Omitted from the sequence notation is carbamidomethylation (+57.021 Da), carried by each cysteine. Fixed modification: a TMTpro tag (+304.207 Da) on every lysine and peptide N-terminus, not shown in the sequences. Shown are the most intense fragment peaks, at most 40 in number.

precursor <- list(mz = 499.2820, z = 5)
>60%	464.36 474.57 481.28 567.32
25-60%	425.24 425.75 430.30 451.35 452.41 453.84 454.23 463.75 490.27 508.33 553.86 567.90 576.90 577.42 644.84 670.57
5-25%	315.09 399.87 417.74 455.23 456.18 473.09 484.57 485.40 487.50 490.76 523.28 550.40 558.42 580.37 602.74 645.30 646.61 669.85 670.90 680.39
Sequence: KFDCEAWIPTQGK
Confidence: very strong, 99%
Modifications: only the fixed ones
Theoretical neutral mass: 2491.3715 Da
Intensity explained: 24%
Backbone bonds with an ion: 6 of 12
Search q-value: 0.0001
Protein match: Serine--tRNA ligase (serS, A0A291QC04)
Residues: 333-345
Protein's organism: Streptomyces formicae
Measured neutral mass: 2491.374 Da
Stretches of unproven order: K1-C4, I8-Q11
What each peak is:
451.35	y1+
508.33	y2+
474.57	y6++
567.32	y7++
602.74	y8++
580.37	b4++
644.84	b5++
680.39	b6++

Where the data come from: The sample material stems from Streptomyces formicae. Conditions of this sample: material: whole-cell biomass; medium: SFM agar; time: 5 days growth. enzyme=trypsin. Spectra were recorded on Orbitrap Eclipse using CID fragmentation. Fragments were measured at unit resolution, so match them within 0.5 m/z.